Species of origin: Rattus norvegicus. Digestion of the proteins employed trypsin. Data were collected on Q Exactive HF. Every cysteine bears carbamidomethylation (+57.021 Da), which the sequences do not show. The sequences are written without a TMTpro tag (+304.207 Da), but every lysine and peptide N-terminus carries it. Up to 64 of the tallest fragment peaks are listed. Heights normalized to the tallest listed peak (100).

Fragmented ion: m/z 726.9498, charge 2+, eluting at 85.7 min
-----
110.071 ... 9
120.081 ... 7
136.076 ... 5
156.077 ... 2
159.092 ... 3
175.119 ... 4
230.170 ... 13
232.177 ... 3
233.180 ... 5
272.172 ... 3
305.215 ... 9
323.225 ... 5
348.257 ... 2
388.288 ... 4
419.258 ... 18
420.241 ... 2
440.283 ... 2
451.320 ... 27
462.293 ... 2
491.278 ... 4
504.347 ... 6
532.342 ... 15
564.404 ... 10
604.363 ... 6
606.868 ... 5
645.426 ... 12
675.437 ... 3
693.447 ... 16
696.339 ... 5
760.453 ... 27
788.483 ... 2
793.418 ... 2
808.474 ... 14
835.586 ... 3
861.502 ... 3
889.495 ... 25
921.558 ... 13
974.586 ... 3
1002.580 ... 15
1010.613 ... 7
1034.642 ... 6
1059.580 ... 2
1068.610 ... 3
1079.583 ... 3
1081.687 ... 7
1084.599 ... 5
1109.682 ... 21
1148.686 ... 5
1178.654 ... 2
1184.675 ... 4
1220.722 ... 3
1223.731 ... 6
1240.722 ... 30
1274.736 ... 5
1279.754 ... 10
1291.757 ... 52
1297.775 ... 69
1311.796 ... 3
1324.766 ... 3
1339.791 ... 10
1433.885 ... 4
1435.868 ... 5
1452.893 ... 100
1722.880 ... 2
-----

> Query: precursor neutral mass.
The m/z less the proton mass (1.00728), all multiplied by 2, is 1451.885 Da.

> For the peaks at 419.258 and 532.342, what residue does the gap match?
The step is 113.084; leucine or isoleucine (L/I) has residue mass 113.084 and matches it.

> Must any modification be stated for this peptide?
None.

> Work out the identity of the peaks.
- y1, 451.32
- y2, 564.40
- y3, 693.45
- y4, 808.47
- y5, 921.56
- y6, 1034.64
- b1, 419.26
- b2, 532.34
- b3, 645.43
- b4, 760.45
- b5, 889.50
- b6, 1002.58
- y3-H2O, 675.44
- a2, 504.35
- a5, 861.50
- a6, 974.59
- parent, 1452.89
- whole tag, 305.22

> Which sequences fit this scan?
#1 NILDEIK - 99%

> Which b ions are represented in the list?
b1, b2, b3, b4, b5 and b6.

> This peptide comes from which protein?
Ras-related and estrogen-regulated growth inhibitor (Rerg, A6IMK1), residues 100 to 106.

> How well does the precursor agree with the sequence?
The calculated m/z comes out at 726.9495, for an error of +0.4 ppm.

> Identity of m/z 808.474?
You are looking at y4 at m/z 808.474, which corresponds to the last 4 residues (DEIK), charge 1+.